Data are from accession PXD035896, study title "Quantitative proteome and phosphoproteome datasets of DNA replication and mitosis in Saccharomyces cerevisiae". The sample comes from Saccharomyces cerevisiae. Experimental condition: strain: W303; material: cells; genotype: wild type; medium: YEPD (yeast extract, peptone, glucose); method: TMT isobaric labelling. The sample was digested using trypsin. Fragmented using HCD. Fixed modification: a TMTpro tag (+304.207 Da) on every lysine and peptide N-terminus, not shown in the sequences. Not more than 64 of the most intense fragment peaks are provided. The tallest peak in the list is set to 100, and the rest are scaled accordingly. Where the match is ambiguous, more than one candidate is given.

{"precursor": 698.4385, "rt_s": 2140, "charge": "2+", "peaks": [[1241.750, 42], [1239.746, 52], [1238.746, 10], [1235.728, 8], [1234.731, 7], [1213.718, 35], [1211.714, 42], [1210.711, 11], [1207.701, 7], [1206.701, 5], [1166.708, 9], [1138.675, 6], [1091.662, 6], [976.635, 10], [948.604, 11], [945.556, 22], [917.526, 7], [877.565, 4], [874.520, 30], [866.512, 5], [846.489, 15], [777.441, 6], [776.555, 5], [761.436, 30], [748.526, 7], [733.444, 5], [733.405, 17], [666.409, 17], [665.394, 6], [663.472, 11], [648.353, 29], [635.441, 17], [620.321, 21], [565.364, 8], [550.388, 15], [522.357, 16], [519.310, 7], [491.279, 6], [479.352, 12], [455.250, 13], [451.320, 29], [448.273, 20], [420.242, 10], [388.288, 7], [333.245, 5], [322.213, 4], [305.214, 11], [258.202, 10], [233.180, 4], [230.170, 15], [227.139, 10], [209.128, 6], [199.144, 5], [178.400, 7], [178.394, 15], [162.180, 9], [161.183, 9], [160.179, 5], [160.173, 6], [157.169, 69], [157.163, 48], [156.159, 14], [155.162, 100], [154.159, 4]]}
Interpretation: DVELLAK (very strong, 99%)
PTMs: only the fixed ones; Monoisotopic mass: 1394.8630 Da; Mass error: -0.4 ppm; Matched intensity: 22%; Bond coverage: 6 of 6; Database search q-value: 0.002; Neutral mass: 1394.862 Da; Residues whose order the peaks leave open: none
Identified fragments: 305.214 tag ion, 420.242 b1, 451.320 y1, 519.310 b2, 522.357 y2, 635.441 y3, 648.353 b3, 733.444 a4, 748.526 y4, 761.436 b4, 874.520 b5, 877.565 y5, 945.556 b6, 976.635 y6